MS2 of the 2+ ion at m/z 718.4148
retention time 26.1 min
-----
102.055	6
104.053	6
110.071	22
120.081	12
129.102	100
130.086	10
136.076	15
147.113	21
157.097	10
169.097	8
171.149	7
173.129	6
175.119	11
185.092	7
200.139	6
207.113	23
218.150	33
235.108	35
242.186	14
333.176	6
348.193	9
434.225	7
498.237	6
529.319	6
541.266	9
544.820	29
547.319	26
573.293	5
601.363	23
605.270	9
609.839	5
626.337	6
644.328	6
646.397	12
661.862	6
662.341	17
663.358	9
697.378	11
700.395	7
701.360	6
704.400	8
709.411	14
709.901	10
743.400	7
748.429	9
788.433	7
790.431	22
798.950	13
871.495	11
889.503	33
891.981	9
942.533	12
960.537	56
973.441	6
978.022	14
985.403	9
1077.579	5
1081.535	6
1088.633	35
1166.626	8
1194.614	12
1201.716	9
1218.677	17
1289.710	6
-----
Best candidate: SFIKAVKDLTDAK (prob. 0.99)
Modifications: none
Molecular formula: C65H110N16O20
Monoisotopic mass: 1434.8082 Da
Precursor mass error: +4.7 ppm
Intensity explained: 64%
Bond coverage: 10 of 12
From protein: Large ribosomal subunit protein uL4 (rplD, B2UMT9)
Protein positions: 133-145
Organism: Akkermansia muciniphila
Observed mass: 1434.815 Da
Fragment matches:
- 147.113: y1
- 218.150: y2
- 333.176: y3
- 434.225: y4
- 662.341: y6
- 790.431: y7
- 960.537: y9
- 1088.633: y10
- 544.820: y10 2+
- 1201.716: y11
- 601.363: y11 2+
- 235.108: b2
- 348.193: b3
- 547.319: b5
- 646.397: b6
- 1218.677: b11
- 609.839: b11 2+
- 1289.710: b12
- 129.102: y1-H2O
- 130.086: y1-NH3
- 200.139: y2-H2O
- 644.328: y6-H2O
- 942.533: y9-H2O
- 529.319: b5-H2O
- 207.113: a2
- 709.411: p-H2O 2+
- 709.901: p-NH3 2+
- 242.186: int(IK)
- 120.081: imm F

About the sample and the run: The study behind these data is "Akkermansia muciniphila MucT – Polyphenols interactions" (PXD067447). The sample comes from Akkermansia muciniphila ATCC BAA-835. Conditions of this sample: strain: MucT (ATCC BAA-835); material: cells; medium: basal medium; treatment: vehicle control; time: 21 h. Proteins were subjected to digestion with trypsin. MS/MS on Orbitrap Exploris 480, fragmentation by HCD.